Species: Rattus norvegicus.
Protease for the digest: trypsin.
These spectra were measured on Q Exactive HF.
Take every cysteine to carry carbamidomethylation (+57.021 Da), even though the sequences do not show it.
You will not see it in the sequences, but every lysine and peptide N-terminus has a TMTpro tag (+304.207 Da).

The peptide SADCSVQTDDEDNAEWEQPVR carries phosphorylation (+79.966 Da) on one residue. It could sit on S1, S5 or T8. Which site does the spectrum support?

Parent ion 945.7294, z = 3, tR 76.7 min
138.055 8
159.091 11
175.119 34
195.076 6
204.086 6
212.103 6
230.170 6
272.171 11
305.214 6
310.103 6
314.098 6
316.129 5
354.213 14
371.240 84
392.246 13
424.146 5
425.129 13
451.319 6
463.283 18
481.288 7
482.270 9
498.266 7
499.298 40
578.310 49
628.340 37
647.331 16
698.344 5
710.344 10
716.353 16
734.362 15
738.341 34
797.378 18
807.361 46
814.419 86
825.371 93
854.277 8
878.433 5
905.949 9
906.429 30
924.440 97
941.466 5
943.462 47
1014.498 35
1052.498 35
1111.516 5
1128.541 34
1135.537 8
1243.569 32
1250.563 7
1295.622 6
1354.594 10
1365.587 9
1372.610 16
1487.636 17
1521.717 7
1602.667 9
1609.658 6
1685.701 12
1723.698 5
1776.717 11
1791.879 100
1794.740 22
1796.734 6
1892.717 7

Compatible with b5 at 825.371, b6 at 924.440 and b7 at 1052.498: T8. Not compatible: S5. A modification at T8 accounts for b3 at 578.310, b5 at 825.371 and b6 at 924.440, whereas one at S1 does not. T8 bears the modification, and the peptide is SADCSVQT[+79.9663]DDEDNAEWEQPVR.

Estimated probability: 0.99
Ions assigned: imm W = 159.091, y1 = 175.119, intact tag = 305.214, EW internal = 316.129, y3-NH3 = 354.213, y3 = 371.240, b1 = 392.246, b2 = 463.283, y4-H2O = 481.288, y4-NH3 = 482.270, y4 = 499.298, b3 = 578.310, y5 = 628.340, a4 = 710.344, b4 = 738.341, a5 = 797.378, b5-H2O = 807.361, y6 = 814.419, b5 = 825.371, b6-H2O = 906.429, b6 = 924.440, y7 = 943.462, y8 = 1014.498, b7 = 1052.498, y9-NH3 = 1111.516, y9 = 1128.541, b8-H3PO4 = 1135.537, y10 = 1243.569, b9-H3PO4 = 1250.563, y11-H2O = 1354.594, b10-H3PO4 = 1365.587, y11 = 1372.610, y12 = 1487.636, y13 = 1602.667, b12-H3PO4 = 1609.658, y14-H3PO4 = 1685.701, b13-H3PO4 = 1723.698, b14-H3PO4 = 1794.740, b14 = 1892.717